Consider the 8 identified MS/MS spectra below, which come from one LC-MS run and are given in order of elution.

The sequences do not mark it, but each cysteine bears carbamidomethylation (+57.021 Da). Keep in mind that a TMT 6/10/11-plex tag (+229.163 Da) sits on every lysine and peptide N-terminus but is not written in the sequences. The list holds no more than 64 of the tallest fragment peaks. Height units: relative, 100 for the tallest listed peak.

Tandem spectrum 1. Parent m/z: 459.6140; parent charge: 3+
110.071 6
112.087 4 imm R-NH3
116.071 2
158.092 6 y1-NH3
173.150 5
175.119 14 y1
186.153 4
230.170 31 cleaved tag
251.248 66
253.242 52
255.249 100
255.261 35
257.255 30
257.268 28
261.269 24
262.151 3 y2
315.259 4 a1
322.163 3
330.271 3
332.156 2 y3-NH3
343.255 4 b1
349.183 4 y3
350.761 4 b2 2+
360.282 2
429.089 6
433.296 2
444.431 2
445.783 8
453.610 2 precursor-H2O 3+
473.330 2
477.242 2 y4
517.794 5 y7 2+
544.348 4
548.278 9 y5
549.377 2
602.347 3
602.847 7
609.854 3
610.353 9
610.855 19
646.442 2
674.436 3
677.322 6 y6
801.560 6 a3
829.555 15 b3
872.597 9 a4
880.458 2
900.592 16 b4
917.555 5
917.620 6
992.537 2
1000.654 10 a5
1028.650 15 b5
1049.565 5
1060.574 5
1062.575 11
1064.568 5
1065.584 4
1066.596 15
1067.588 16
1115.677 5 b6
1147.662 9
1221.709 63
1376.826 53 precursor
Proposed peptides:
- LKEAQSSR: 0.90
Cleavages seen: 7 of 7
Measured neutral mass: 1375.820 Da

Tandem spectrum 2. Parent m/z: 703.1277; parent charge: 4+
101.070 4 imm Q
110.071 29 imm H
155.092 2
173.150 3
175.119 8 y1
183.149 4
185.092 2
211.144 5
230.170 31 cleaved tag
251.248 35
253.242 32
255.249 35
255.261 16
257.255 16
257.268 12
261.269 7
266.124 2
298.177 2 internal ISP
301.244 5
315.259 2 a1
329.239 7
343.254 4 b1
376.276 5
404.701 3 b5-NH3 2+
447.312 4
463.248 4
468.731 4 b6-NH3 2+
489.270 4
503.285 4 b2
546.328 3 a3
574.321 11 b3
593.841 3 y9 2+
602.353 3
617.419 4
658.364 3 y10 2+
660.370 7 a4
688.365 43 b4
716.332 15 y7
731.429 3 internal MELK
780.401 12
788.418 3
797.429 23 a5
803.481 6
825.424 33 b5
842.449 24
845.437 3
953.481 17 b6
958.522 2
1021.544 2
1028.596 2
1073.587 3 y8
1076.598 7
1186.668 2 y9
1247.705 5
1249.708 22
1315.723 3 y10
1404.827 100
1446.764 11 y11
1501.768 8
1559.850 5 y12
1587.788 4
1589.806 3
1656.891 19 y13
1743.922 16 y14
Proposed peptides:
- ICANHQISPLMELKPNAGSDR: 0.99
Cleavages seen: 15 of 20
Measured neutral mass: 2808.482 Da

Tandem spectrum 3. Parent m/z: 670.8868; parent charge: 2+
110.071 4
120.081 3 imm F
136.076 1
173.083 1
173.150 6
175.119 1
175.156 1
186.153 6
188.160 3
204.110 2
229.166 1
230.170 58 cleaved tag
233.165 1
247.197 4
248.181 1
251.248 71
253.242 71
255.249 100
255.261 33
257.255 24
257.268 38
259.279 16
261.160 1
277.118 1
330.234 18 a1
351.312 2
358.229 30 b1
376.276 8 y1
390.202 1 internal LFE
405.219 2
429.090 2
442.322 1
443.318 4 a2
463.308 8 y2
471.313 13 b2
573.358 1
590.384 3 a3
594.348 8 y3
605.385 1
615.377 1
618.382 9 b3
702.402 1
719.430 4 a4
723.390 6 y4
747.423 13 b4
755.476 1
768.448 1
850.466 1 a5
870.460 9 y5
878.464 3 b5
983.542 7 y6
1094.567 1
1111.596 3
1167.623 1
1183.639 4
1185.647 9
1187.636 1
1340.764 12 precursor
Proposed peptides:
- QLFEMSK: 0.99
Cleavages seen: 6 of 6
Measured neutral mass: 1339.759 Da

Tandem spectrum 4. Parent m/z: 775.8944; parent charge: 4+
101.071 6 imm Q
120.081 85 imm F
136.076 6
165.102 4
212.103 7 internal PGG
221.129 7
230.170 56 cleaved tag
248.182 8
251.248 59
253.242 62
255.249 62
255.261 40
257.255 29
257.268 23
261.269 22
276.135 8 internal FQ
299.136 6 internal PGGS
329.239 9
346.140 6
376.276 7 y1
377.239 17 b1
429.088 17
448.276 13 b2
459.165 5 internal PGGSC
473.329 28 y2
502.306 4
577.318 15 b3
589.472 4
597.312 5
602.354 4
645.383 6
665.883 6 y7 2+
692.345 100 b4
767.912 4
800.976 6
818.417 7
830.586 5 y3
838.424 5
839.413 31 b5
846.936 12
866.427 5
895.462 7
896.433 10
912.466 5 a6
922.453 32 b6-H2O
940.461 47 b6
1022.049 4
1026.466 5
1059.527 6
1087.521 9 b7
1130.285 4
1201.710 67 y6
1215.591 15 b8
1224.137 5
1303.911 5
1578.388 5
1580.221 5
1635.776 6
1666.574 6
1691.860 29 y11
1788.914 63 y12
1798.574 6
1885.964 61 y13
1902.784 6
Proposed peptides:
- FAEDFTFQPPGGSCEPCNKPK: 0.99
Cleavages seen: 15 of 20
Measured neutral mass: 3099.548 Da

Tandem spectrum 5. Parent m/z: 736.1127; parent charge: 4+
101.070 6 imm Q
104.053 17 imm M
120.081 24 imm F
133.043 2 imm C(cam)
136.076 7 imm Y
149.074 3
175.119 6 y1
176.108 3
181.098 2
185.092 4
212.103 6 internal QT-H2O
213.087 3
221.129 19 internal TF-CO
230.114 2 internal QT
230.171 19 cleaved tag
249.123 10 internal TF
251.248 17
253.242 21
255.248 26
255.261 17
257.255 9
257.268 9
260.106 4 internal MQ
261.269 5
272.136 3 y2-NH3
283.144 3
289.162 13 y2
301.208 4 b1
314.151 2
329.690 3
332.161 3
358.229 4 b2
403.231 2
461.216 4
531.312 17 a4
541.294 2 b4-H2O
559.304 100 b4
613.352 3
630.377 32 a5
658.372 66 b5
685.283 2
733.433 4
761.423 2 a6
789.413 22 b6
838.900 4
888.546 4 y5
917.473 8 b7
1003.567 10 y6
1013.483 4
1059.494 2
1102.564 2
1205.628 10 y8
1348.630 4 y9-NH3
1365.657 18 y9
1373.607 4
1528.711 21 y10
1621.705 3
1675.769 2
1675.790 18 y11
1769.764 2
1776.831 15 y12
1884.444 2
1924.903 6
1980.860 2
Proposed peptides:
- AGSNVMQTFTFYCSDDKLENR: 0.99
Cleavages seen: 15 of 20
Measured neutral mass: 2940.422 Da

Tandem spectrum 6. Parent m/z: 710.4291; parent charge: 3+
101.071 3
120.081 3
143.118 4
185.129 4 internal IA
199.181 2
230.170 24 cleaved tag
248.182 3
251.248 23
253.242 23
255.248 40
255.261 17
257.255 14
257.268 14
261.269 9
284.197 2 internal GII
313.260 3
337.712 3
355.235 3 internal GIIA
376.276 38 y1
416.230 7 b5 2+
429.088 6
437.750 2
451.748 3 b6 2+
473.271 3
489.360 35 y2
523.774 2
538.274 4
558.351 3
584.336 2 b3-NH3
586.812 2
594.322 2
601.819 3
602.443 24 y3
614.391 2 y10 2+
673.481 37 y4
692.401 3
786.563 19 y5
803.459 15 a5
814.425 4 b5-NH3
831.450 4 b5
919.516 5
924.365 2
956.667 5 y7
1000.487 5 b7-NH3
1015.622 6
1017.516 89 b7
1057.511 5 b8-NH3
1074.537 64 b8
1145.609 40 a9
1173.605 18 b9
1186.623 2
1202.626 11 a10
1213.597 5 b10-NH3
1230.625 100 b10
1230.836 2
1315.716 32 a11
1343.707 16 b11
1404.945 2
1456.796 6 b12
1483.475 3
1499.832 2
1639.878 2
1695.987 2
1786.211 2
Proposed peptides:
- RTNTEADGVGIIALLK: 0.99
Cleavages seen: 11 of 15
Measured neutral mass: 2128.265 Da

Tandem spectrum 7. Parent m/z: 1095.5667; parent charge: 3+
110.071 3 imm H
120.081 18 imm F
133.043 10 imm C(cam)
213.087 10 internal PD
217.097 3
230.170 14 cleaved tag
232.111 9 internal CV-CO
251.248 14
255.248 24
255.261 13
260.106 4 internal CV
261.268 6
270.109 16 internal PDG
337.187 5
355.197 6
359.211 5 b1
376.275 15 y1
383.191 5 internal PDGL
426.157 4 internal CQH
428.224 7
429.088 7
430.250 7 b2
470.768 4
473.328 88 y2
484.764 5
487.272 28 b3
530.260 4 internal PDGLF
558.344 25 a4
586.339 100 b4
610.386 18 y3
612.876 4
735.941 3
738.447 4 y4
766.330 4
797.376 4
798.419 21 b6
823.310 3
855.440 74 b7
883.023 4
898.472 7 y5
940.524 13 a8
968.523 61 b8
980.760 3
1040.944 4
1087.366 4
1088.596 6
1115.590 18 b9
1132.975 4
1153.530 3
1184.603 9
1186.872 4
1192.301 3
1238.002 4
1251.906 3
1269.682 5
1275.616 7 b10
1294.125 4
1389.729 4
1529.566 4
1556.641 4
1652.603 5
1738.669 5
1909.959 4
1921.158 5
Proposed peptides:
- EAGVPDGLFCVVQGGAETGSLLCQHPK: 0.99
Cleavages seen: 14 of 26
Measured neutral mass: 3283.678 Da

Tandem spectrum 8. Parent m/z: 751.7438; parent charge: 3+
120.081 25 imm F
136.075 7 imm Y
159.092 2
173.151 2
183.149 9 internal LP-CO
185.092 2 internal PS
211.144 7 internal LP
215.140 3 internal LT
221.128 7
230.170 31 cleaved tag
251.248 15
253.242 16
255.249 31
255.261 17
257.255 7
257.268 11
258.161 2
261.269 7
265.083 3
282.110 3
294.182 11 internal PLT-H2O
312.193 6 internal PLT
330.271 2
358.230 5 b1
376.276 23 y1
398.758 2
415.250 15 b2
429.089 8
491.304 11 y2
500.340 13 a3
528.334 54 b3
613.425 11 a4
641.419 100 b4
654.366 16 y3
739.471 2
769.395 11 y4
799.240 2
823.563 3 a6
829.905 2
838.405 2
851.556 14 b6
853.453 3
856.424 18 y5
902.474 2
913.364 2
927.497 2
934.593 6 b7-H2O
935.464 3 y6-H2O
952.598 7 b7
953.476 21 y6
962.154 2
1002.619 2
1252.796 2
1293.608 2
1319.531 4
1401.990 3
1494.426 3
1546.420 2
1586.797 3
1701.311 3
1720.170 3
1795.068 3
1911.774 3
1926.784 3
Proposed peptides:
- QGLLPLTFSNPSDYDK: 0.99
Cleavages seen: 12 of 15
Measured neutral mass: 2252.210 Da

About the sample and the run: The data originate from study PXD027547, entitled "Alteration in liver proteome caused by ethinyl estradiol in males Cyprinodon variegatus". Taxonomy: Cyprinodon variegatus. Digestion enzyme: trypsin. Instrument of acquisition: LTQ Orbitrap Elite.